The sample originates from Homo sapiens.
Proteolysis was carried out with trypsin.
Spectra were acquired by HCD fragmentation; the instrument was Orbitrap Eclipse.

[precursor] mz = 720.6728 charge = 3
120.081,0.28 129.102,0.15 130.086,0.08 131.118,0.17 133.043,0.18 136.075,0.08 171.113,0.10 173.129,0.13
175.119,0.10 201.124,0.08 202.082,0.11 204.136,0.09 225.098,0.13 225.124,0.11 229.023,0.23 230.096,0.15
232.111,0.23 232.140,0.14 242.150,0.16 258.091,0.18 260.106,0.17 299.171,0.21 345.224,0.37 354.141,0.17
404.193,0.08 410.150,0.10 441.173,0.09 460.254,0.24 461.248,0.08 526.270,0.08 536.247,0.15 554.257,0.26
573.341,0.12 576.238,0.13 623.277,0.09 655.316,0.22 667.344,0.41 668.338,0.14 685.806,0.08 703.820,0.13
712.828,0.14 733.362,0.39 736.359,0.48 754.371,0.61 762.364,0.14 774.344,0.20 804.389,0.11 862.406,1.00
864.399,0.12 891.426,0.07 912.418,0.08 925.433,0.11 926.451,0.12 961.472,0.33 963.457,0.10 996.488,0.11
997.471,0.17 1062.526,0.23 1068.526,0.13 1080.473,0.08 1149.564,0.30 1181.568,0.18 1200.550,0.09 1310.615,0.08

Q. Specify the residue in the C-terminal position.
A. It is arginine (R).

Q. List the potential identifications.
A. SHESLLSPC[+57.0215]STVEC[+57.0215]LDLGR
Estimated confidence: confident, 99%

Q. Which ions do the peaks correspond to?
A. y1 at 175.119 | y2 at 232.140 | y3 at 345.224 | y4 at 460.254 | y5 at 573.341 | y6 at 733.362 | y7 at 862.406 | y8 at 961.472 | y9 at 1062.526 | y10 at 1149.564 | y12^2 at 703.820 | b2 at 225.098 | b3 at 354.141 | b4 at 441.173 | b5 at 554.257 | b6 at 667.344 | b7 at 754.371 | b5-H2O at 536.247 | b7-H2O at 736.359 | b10-H2O at 1080.473 | int LG at 171.113 | int SL-CO at 173.129 | int SL at 201.124 | int PC[+57.0215]-CO at 230.096 | int PC[+57.0215] at 258.091 | imm. C(cam) at 133.043

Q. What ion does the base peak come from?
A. The m/z 862.406 peak is y7, meaning the last 7 residues (ECLDLGR), charge 1+.